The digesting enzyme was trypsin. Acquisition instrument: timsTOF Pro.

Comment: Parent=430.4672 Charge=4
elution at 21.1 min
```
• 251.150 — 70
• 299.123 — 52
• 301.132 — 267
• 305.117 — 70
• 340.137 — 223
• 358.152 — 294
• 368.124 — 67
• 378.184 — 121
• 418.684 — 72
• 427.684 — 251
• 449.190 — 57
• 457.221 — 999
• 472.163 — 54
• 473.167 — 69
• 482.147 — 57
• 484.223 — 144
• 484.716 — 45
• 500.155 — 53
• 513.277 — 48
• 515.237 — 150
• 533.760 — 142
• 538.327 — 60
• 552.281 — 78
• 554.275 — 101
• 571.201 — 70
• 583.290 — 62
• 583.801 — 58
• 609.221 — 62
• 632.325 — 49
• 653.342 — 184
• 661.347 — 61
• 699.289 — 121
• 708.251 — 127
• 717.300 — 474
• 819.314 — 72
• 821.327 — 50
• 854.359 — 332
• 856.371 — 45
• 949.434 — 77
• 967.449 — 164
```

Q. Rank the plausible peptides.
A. HYGVPVVLHSDHC[+57.0215]AK (very strong)

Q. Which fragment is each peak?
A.
* 457.221 = b4
* 717.300 = y6
* 854.359 = y7
* 358.152 = b3
* 301.132 = b2
* 427.684 = y7(2+)
* 340.137 = b3-H2O
* 653.342 = b6
* 967.449 = y8
* 515.237 = y4
* 484.223 = y8(2+)
* 533.760 = y9(2+)
* 378.184 = y3
* 699.289 = y6-H2O
* 554.275 = b5
* 949.434 = y8-H2O
* 251.150 = int(LH)
* 583.290 = y10(2+)
* 500.155 = int(SDHC[+57.0215])

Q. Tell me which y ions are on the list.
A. y3, y4, y6, y7, y8, y9 and y10.